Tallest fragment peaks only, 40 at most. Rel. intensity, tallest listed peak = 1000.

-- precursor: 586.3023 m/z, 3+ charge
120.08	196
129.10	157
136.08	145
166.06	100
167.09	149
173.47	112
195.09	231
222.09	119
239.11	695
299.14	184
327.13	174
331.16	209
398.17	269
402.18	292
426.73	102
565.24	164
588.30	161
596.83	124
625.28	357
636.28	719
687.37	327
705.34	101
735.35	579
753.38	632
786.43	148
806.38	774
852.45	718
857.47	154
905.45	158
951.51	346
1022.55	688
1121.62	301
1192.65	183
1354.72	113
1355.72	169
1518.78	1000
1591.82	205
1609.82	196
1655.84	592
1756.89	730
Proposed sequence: THYYAVAVVKKDTDF - confident
PTMs: none; Calculated mass: 1755.8832 Da; Share of listed intensity explained: 82%; Bonds covered: 11 of 14; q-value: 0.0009; Protein: Serotransferrin (TF, Q29443); Location: 111-125; Measured neutral mass: 1755.885 Da; Order taken from the database: K11-D14
Fragment matches: 120.08 = immonium F, 136.08 = immonium Y, 239.11 = b2, 299.14 = internal YY-CO, 327.13 = internal YY, 398.17 = internal YYA, 402.18 = b3, 426.73 = y7 2+, 565.24 = b4, 596.83 = y11 2+, 625.28 = y5, 636.28 = b5, 735.35 = b6, 753.38 = y6, 806.38 = b7, 852.45 = y7, 905.45 = b8, 951.51 = y8, 1022.55 = y9, 1121.62 = y10, 1192.65 = y11, 1355.72 = y12, 1518.78 = y13, 1591.82 = b14, 1655.84 = y14, 1756.89 = prec

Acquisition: Organism of origin: Homo sapiens. Protease: none. Spectra from Orbitrap Fusion.